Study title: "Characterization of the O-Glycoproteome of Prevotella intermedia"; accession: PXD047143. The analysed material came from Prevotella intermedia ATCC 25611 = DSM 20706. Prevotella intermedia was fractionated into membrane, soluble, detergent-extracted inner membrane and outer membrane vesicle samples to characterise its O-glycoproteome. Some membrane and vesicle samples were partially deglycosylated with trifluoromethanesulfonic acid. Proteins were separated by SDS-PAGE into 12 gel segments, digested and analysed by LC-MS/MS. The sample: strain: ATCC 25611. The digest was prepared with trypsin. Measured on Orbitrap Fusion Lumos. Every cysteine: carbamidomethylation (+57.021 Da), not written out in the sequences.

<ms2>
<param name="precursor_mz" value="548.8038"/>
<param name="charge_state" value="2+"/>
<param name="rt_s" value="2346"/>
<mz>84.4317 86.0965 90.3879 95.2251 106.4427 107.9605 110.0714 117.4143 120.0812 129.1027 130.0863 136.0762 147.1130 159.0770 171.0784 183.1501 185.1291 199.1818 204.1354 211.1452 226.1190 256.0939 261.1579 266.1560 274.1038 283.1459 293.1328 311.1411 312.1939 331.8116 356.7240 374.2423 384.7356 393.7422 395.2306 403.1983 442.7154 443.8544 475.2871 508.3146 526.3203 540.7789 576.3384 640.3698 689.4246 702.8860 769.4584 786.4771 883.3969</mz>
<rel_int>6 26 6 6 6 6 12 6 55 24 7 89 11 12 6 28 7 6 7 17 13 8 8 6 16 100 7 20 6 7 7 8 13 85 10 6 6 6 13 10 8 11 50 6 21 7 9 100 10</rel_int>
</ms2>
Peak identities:
86.0965 imm. L/I
120.0812 imm. F
129.1027 y_1-H2O
130.0863 y_1-NH3
136.0762 imm. Y
147.1130 y_1
183.1501 int. PL-CO
211.1452 int. PL
261.1579 y_2
283.1459 a_2
293.1328 b_2-H2O
311.1411 b_2
312.1939 int. PLT
374.2423 y_3
384.7356 y_7-H2O^2
393.7422 y_7^2
475.2871 y_4
576.3384 y_5
640.3698 int. PLTTIN
689.4246 y_6
786.4771 y_7
Rank 1: YFPLTTINK (prob. 0.99)
Modifications: none
Molecular formula: C53H81N11O14
Theoretical neutral mass: 1095.5964 Da
Mass error: -3.1 ppm
Intensity explained: 75%
Cleavages seen: 7 of 8
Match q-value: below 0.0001
Protein match: Transcription termination factor Rho (rho, A0A2D3LNI0)
Taxon: Prevotella intermedia
Neutral mass: 1095.593 Da
Order not fixed by the main ion series: Y1-F2